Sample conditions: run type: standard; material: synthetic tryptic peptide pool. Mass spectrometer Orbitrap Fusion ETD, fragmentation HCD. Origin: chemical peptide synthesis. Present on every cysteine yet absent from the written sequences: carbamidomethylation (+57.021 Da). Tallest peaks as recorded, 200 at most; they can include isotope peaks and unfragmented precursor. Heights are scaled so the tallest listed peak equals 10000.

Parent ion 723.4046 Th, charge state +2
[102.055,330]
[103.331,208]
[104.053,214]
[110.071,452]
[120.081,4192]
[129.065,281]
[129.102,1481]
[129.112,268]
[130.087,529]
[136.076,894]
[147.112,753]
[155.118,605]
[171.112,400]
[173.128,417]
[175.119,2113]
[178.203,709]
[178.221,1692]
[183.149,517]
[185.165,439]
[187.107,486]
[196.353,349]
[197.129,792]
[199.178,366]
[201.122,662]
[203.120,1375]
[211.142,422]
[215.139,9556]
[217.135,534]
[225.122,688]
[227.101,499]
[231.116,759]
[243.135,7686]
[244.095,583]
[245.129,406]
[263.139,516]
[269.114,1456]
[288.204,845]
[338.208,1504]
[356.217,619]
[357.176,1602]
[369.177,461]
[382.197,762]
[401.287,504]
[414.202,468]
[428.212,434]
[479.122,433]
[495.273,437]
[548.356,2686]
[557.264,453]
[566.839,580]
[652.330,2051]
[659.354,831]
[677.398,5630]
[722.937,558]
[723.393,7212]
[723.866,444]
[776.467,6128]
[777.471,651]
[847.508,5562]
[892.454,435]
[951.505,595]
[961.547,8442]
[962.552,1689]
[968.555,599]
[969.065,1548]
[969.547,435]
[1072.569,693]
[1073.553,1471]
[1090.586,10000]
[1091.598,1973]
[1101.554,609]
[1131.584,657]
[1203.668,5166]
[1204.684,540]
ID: EIIENAVEFILR
Conf.: 0.99
Mods: none
Theoretical neutral mass: 1444.7926 Da
Mass error: +1.4 ppm
Backbone bonds with an ion: 10 of 11
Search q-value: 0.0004
Residues the ladder does not order: E1-I2
Marked peaks: 102.055: a(1) | 120.081: imm(F) | 129.112: imm(R) | 171.112: internal-AV | 175.119: y(1) | 215.139: a(2) | 225.122: b(2)-H2O | 243.135: b(2) | 244.095: internal-EN | 288.204: y(2) | 338.208: b(3)-H2O | 356.217: b(3) | 357.176: internal-IEN | 401.287: y(3) | 414.202: internal-ENAV | 428.212: internal-IENA | 548.356: y(4) | 652.330: b(6)-H2O | 677.398: y(5) | 776.467: y(6) | 777.471: y(6) isotope | 847.508: y(7) | 961.547: y(8) | 962.552: y(8) isotope | 1072.569: y(9)-H2O | 1073.553: y(9)-NH3 | 1090.586: y(9) | 1091.598: y(9) isotope | 1203.668: y(10) | 1204.684: y(10) isotope